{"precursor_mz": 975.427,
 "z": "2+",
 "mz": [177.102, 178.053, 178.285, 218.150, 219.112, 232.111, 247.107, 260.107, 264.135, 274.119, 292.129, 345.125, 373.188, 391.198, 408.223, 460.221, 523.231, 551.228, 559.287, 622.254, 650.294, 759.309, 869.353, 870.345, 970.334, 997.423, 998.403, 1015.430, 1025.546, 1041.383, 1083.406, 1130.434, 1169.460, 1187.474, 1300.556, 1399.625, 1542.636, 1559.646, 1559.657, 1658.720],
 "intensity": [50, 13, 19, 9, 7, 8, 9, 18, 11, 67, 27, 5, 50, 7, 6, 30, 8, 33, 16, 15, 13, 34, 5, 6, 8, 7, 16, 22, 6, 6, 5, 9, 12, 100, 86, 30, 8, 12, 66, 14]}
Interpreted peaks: 218.150 (y2 +AK) | 622.254 (y5 +C(cam)DE) | 759.309 (y6 +H) | 1015.430 (y8 +QQ) | 1187.474 (y10 +GD) | 1300.556 (y11 +L) | 1399.625 (y12 +V) | 1559.657 (y13 +C(cam)) | 1658.720 (y14 +V) | 292.129 (b2 +(cam)-FS) | 391.198 (b3 +V) | 551.228 (b4 +C(cam)) | 650.294 (b5 +V) | 869.353 (y7-H2O) | 870.345 (y7-NH3) | 997.423 (y8-H2O) | 998.403 (y8-NH3) | 1169.460 (y10-H2O) | 1542.636 (y13-NH3) | 274.119 (b2-H2O) | 373.188 (b3-H2O) | 177.102 (a1) | 264.135 (a2) | 523.231 (a4) | 232.111 (int VC(cam)-CO) | 260.107 (int VC(cam))
Best candidate: (cam)-FSVC(cam)VLGDQQHC(cam)DEAK (70%)

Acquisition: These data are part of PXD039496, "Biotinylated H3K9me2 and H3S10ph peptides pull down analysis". The origin of the sample is Mus musculus. Sample conditions: strain: EGFP-SSC cell line; material: spermatogonial stem cell lysate; treatment: H3S10ph peptide bait; time: 48 h differentiation co-culture; extract: biotin-streptavidin peptide pull-down, on-bead digest. The peptides result from digestion with trypsin. Spectrometer: Orbitrap Fusion Lumos. Where isotope peaks gave a fragment's charge, it was converted to its singly charged m/z.